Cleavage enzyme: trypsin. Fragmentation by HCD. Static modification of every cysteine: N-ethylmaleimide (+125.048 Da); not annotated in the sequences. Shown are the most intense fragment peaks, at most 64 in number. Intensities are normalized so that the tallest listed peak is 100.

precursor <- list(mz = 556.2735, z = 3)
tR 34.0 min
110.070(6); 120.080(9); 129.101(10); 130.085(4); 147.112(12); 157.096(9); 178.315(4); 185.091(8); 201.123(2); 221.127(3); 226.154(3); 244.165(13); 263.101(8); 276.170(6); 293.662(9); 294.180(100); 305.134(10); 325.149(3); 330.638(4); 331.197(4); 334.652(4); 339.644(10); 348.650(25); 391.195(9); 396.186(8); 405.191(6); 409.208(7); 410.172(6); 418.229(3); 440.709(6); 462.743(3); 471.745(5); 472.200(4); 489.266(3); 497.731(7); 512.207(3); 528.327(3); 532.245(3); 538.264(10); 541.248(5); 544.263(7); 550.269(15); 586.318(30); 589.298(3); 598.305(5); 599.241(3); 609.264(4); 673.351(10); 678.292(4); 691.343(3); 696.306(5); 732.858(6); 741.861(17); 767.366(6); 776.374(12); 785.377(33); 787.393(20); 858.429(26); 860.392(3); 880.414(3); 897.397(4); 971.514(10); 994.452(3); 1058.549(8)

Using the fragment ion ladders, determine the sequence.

The 3+ precursor ion, m/z 556.2735, has neutral mass 1665.799 Da.

The y ions, taken from the C-terminus, build up from water plus a proton (19.018):
y1 147.112: +128.094 = K
y2 244.165: +97.053 = P
y3 331.197: +87.032 = S
y4 418.229: +87.032 = S
y5 489.266: +71.037 = A
y6 586.318: +97.052 = P
y7 673.351: +87.033 = S
y8 787.393: +114.042 = N
y9 858.429: +71.036 = A
y10 971.514: +113.085 = L/I
y11 1058.549: +87.035 = S
Final y -> MH+: 608.26 = an unresolved gap

For the b series, read from the N-terminus and start from a proton (1.007):
b2 185.091: +184.084 = possibly P + S
b ion 472.200: +287.109 = possibly T + W
b ion 609.264: +137.064 = H
b ion 880.414: +271.150 = an unresolved gap
b ion 994.452: +114.038 = N

Putting the steps together: <184.084><287.109>HSLANSPASSPK. This is not a full sequence. L stands for leucine or isoleucine, which have the same mass.

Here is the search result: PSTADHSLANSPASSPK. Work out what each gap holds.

184.084: PS, 184.085 by calculation
287.109: TAD, 287.112 by calculation
Whole peptide: calculated 1665.796 Da, measured 1665.799.

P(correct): 99%
Fragment matches: 110.070 -> immonium H; 129.101 -> y1-18; 130.085 -> y1-17; 147.112 -> y1; 157.096 -> a2; 185.091 -> b2; 201.123 -> internal SL; 226.154 -> y2-18; 244.165 -> y2; 293.662 -> y6^2+; 305.134 -> b6^2+; 331.197 -> y3; 339.644 -> b7-18^2+; 348.650 -> b7^2+; 396.186 -> b8-18^2+; 405.191 -> b8^2+; 418.229 -> y4; 440.709 -> b9^2+; 472.200 -> b5; 489.266 -> y5; 497.731 -> b10^2+; 532.245 -> b11-18^2+; 541.248 -> b11^2+; 550.269 -> prec-18^3+; 586.318 -> y6; 589.298 -> y12-18^2+; 598.305 -> y12^2+; 609.264 -> b6; 673.351 -> y7; 691.343 -> y14^2+; 732.858 -> y15-18^2+; 741.861 -> y15^2+; 776.374 -> y16-18^2+; 785.377 -> y16^2+; 787.393 -> y8; 858.429 -> y9; 880.414 -> b9; 971.514 -> y10; 994.452 -> b10; 1058.549 -> y11